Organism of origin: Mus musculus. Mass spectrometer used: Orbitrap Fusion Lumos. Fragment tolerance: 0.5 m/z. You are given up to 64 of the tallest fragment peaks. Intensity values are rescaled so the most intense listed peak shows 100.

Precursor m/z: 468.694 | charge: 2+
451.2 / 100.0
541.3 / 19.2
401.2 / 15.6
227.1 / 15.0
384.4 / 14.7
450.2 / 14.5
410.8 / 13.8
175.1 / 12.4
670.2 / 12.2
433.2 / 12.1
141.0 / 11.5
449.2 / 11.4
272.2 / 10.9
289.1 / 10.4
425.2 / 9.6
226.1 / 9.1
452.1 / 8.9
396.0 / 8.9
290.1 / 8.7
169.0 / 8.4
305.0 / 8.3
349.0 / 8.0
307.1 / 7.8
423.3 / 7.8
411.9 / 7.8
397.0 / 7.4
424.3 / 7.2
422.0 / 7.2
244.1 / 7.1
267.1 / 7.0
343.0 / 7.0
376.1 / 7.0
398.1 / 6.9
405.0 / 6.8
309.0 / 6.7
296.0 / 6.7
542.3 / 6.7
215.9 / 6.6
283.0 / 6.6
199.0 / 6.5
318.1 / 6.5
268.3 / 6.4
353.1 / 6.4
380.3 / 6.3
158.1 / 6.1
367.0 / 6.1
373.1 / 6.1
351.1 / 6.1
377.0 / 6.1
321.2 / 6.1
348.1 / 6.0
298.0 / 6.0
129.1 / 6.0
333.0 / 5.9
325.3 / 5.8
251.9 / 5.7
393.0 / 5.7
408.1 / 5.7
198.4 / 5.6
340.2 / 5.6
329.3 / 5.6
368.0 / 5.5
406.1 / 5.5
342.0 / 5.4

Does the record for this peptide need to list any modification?
Yep: phosphorylation on S5.

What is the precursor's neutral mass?
Neutral mass: 935.373 Da; formula: (m/z − 1.00728) × 2.

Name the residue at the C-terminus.
Arginine (R).

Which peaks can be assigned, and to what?
y1 +R (175.1), y3 +PE (401.2), y7(2+) (433.2), b2 +AP (169.0), y1-17 (158.1), y5-98 (541.3), y6-98 (670.2), b4-18 (351.1), a2 (141.0), y5-98 M+1 (542.3)

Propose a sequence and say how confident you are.
APEAS[Phospho]PER
Chance of being right: 0.99

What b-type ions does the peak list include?
b2.

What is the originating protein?
Protein dispatched homolog 2 (Disp2, Q8CIP5), residues 2 to 9.

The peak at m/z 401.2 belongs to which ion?
The ion at m/z 401.2 is y3, corresponding to the last 3 residues (PER), charge 1+.

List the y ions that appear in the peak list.
y1, y3 and y7.